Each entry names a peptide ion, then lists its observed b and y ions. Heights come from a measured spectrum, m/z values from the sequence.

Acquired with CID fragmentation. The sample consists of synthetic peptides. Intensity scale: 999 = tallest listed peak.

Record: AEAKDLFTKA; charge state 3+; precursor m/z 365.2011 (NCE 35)
160.102 | 2 "y3++",
201.087 | 266 "b2",
218.150 | 12 "y2",
233.637 | 88 "y4++",
258.127 | 10 "b5++",
272.124 | 17 "b3",
290.179 | 14 "y5++",
314.669 | 67 "b6++",
319.198 | 179 "y3",
347.692 | 54 "y6++",
388.203 | 36 "b7++",
400.219 | 20 "b4",
447.258 | 999 "y8++",
466.266 | 136 "y4",
502.774 | 133 "b9++",
511.779 | 155 "y9++",
515.246 | 19 "b5",
579.350 | 11 "y5",
628.330 | 71 "b6",
694.377 | 13 "y6",
775.398 | 3 "b7",
876.446 | 1 "b8"

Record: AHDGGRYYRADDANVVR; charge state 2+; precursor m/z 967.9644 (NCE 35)
274.187 | 2 "y2",
324.130 | 1 "b3",
373.256 | 12 "y3",
381.152 | 1 "b4",
438.173 | 2 "b5",
487.299 | 9 "y4",
538.755 | 1 "b9++",
558.336 | 655 "y5",
589.799 | 2 "y10++",
594.274 | 15 "b6",
631.787 | 31 "b11++",
671.331 | 5 "y11++",
673.363 | 999 "y6",
689.300 | 82 "b12++",
724.819 | 4 "b13++",
749.381 | 6 "y12++",
757.338 | 9 "b7",
777.892 | 11 "y13++",
788.390 | 109 "y7",
806.403 | 796 "y14++",
831.374 | 23 "b15++",
859.427 | 50 "y8",
863.916 | 66 "y15++",
880.909 | 488 "b16++",
920.401 | 54 "b8",
932.446 | 51 "y16++",
1015.528 | 6 "y9",
1076.502 | 26 "b9",
1147.539 | 40 "b10",
1178.591 | 11 "y10",
1262.566 | 538 "b11",
1341.655 | 45 "y11",
1377.593 | 202 "b12",
1448.630 | 5 "b13",
1562.673 | 5 "b14",
1726.826 | 4 "y15",
1760.810 | 17 "b16"

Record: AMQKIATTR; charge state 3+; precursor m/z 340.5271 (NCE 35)
138.587 | 1 "y2++",
175.119 | 244 "y1",
189.111 | 12 "y3++",
203.085 | 159 "b2",
224.629 | 30 "y4++",
230.123 | 3 "b4++",
276.167 | 30 "y2",
281.171 | 14 "y5++",
286.665 | 57 "b5++",
322.183 | 124 "b6++",
331.143 | 26 "b3",
345.219 | 26 "y6++",
372.707 | 13 "b7++",
377.214 | 132 "y3",
409.248 | 999 "y7++",
423.231 | 25 "b8++",
448.251 | 102 "y4",
459.238 | 42 "b4",
474.768 | 119 "y8++",
561.336 | 17 "y5",
572.323 | 18 "b5",
643.360 | 8 "b6",
689.430 | 1 "y6",
744.407 | 1 "b7"

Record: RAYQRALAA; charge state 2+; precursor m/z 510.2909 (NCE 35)
161.092 | 79 "y2",
228.146 | 15 "b2",
251.161 | 11 "y5++",
260.137 | 15 "b4++",
274.176 | 12 "y3",
315.190 | 8 "y6++",
338.188 | 179 "b5++",
345.213 | 1 "y4",
373.706 | 85 "b6++",
391.209 | 51 "b3",
396.722 | 5 "y7++",
430.248 | 187 "b7++",
432.240 | 22 "y8++",
465.767 | 999 "b8++",
519.267 | 48 "b4",
629.373 | 27 "y6",
675.369 | 17 "b5",
746.406 | 6 "b6",
792.436 | 114 "y7",
859.490 | 157 "b7",
863.473 | 161 "y8",
930.527 | 14 "b8"

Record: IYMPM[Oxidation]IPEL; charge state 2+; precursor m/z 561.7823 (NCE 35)
261.145 | 25 "y2",
277.155 | 128 "b2",
358.197 | 879 "y3",
408.195 | 167 "b3",
471.281 | 77 "y4",
505.248 | 59 "b4",
618.317 | 8 "y5",
652.283 | 67 "b5",
715.370 | 395 "y6",
765.367 | 999 "b6",
846.410 | 22 "y7",
862.420 | 26 "b7",
991.463 | 213 "b8",
1009.473 | 5 "y8"

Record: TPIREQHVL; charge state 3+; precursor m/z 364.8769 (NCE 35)
132.102 | 40 "y1",
199.108 | 45 "b2",
231.170 | 49 "y2",
234.650 | 6 "b4++",
248.648 | 4 "y4++",
299.171 | 8 "b5++",
312.192 | 19 "b3",
313.169 | 4 "y5++",
368.229 | 8 "y3",
391.219 | 59 "y6++",
431.730 | 363 "b7++",
447.761 | 427 "y7++",
468.293 | 12 "b4",
481.264 | 204 "b8++",
496.288 | 999 "y4",
597.336 | 3 "b5",
625.330 | 5 "y5",
725.394 | 8 "b6",
781.432 | 2 "y6",
862.453 | 3 "b7"

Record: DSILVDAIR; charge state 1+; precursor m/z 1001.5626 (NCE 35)
288.203 | 3 "y2",
316.150 | 12 "b3",
359.240 | 238 "y3",
429.234 | 26 "b4",
474.267 | 21 "y4",
528.303 | 15 "b5",
573.336 | 10 "y5",
643.330 | 9 "b6",
686.420 | 24 "y6",
714.367 | 32 "b7",
799.504 | 23 "y7",
827.451 | 7 "b8",
886.536 | 999 "y8"

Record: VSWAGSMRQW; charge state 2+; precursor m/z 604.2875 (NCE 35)
187.108 | 44 "b2",
205.097 | 43 "y1",
333.156 | 37 "y2",
354.168 | 16 "y5++",
373.187 | 74 "b3",
418.198 | 11 "y7++",
444.224 | 179 "b4",
489.257 | 292 "y3",
501.246 | 95 "b5",
502.243 | 351 "b9++",
511.237 | 999 "y8++",
554.753 | 189 "y9++",
588.278 | 57 "b6",
620.297 | 190 "y4",
707.329 | 270 "y5",
719.318 | 76 "b7",
764.351 | 977 "y6",
835.388 | 562 "y7",
875.419 | 140 "b8",
1003.478 | 155 "b9",
1021.467 | 132 "y8",
1108.499 | 33 "y9"

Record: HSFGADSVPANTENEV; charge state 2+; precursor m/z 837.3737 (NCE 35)
247.129 | 1 "y2",
361.172 | 8 "y3",
372.167 | 2 "b3",
429.188 | 2 "b4",
490.214 | 5 "y4",
500.225 | 7 "b5",
542.246 | 1 "b11++",
591.262 | 18 "y5",
615.252 | 16 "b6",
657.291 | 2 "b13++",
702.284 | 18 "b7",
705.305 | 24 "y6",
714.313 | 5 "b14++",
776.342 | 8 "y7",
778.834 | 174 "b15++",
801.353 | 841 "b8",
873.395 | 999 "y8",
898.405 | 9 "b9",
969.442 | 37 "b10",
972.463 | 17 "y9",
1059.495 | 12 "y10",
1083.485 | 37 "b11",
1174.522 | 9 "y11",
1184.533 | 18 "b12",
1245.559 | 1 "y12",
1302.581 | 6 "y13",
1313.576 | 27 "b13",
1427.619 | 8 "b14",
1449.649 | 1 "y14",
1536.681 | 1 "y15",
1556.661 | 1 "b15"

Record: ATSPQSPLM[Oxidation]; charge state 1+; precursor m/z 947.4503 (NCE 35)
279.137 | 16 "y2",
376.190 | 399 "y3",
463.222 | 285 "y4",
485.235 | 8 "b5",
572.267 | 116 "b6",
591.281 | 25 "y5",
669.320 | 11 "b7",
688.333 | 999 "y6",
775.365 | 510 "y7",
782.404 | 239 "b8",
876.413 | 9 "y8"

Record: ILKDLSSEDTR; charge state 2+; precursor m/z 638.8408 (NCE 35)
227.175 | 30 "b2",
276.167 | 302 "y2",
292.194 | 5 "b5++",
304.138 | 26 "y5++",
355.270 | 30 "b3",
379.226 | 5 "b7++",
391.194 | 39 "y3",
404.196 | 7 "y7++",
443.748 | 10 "b8++",
470.297 | 139 "b4",
501.261 | 11 "b9++",
520.236 | 40 "y4",
525.757 | 999 "y9++",
582.299 | 259 "y10++",
583.381 | 150 "b5",
607.268 | 323 "y5",
670.413 | 69 "b6",
694.300 | 349 "y6",
757.445 | 37 "b7",
807.384 | 251 "y7",
886.488 | 41 "b8",
922.411 | 580 "y8",
1001.515 | 301 "b9",
1050.506 | 210 "y9",
1102.563 | 24 "b10",
1163.590 | 8 "y10"